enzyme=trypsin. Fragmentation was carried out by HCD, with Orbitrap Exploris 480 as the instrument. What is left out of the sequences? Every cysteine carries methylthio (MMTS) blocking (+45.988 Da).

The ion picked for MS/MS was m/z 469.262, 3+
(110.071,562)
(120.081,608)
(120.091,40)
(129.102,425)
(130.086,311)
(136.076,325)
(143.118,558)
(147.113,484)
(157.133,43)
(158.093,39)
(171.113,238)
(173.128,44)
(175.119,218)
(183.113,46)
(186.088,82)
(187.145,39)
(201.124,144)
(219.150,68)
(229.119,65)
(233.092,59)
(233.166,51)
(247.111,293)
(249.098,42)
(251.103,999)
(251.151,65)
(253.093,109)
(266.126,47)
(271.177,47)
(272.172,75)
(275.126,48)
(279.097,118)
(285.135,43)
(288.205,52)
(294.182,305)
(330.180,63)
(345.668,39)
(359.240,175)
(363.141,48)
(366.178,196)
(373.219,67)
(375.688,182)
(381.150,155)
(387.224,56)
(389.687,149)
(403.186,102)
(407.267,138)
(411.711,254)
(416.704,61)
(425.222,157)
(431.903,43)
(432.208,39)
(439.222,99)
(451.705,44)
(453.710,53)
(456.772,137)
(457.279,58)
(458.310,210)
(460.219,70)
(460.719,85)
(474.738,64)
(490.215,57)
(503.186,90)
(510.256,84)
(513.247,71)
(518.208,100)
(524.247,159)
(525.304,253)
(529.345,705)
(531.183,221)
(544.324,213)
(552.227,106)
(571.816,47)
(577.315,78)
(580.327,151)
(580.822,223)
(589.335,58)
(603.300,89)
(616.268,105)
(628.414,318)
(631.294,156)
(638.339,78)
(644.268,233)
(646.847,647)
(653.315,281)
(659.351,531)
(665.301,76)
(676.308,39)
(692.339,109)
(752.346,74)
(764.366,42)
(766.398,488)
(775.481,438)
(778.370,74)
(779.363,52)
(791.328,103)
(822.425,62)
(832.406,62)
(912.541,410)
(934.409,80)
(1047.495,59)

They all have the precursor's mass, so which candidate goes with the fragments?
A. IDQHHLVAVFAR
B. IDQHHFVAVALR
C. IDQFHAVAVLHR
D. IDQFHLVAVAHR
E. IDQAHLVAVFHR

Choice B (IDQHHFVAVALR). b and y ions that find a matching peak: 10 for A, 18 for B, 5 for C, 5 for D and 5 for E.

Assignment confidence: very strong, 99%
Interpreted peaks: 175.119 = y1, 288.205 = y2, 359.240 = y3, 458.310 = y4, 529.345 = y5, 628.414 = y6, 775.481 = y7, 912.541 = y8, 456.772 = y8 2+, 525.304 = y9 2+, 589.335 = y10 2+, 646.847 = y11 2+, 229.119 = b2, 631.294 = b5, 778.370 = b6, 389.687 = b6 2+, 439.222 = b7 2+, 474.738 = b8 2+, 158.093 = y1-NH3, 271.177 = y2-NH3, 580.822 = y10-NH3 2+, 638.339 = y11-NH3 2+, 201.124 = a2, 603.300 = a5, 381.150 = internal DQH, 403.186 = internal QHH, 518.208 = internal DQHH, 110.071 = H immonium, 120.081 = F immonium